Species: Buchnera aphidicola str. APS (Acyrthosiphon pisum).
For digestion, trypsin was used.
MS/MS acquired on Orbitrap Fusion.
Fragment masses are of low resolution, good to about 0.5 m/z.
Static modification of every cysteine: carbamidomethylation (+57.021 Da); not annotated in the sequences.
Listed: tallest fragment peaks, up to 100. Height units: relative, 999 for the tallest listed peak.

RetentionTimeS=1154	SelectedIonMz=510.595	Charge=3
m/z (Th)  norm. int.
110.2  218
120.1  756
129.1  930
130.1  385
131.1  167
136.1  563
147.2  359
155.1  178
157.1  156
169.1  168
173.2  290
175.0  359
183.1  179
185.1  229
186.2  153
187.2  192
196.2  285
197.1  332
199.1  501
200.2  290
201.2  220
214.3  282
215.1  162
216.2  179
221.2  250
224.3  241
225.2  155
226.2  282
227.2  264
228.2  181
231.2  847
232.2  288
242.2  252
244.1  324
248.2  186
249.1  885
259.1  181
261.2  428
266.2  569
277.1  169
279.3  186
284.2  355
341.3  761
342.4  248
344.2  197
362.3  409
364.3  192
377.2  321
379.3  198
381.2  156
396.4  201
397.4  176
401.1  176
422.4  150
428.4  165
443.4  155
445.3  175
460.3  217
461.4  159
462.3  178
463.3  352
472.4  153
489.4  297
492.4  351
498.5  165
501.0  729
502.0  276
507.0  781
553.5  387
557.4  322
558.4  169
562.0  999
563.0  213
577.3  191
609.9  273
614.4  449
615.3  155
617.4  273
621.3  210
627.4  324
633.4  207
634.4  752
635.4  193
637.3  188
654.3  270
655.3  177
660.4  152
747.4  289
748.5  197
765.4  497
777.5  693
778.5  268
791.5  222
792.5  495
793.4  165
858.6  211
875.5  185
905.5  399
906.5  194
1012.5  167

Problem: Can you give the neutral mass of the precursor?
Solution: 1528.763 Da = 3 × (m/z − 1.00728).

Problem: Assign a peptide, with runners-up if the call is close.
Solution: EFLQHQLGNTTNK
Posterior probability: 99%
Other contenders: none close

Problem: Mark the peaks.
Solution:
ion	m/z
imm H	110.2
imm F	120.1
y1-H2O+	129.1
y1+	147.2
a2+	249.1
b2-H2O+	259.1
y2+	261.2
b2+	277.1
y3-H2O+	344.2
y3+	362.3
y4-H2O+	445.3
y4+	463.3
y9++	507.0
y5+	577.3
y11++	627.4
y6+	634.4
b5-H2O+	637.3
y7+	747.4
y8+	875.5
y9+	1012.5

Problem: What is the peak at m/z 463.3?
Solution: m/z 463.3 is identified as y4+, representing the last 4 residues (TTNK), charge 1+.

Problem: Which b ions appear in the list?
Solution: b2.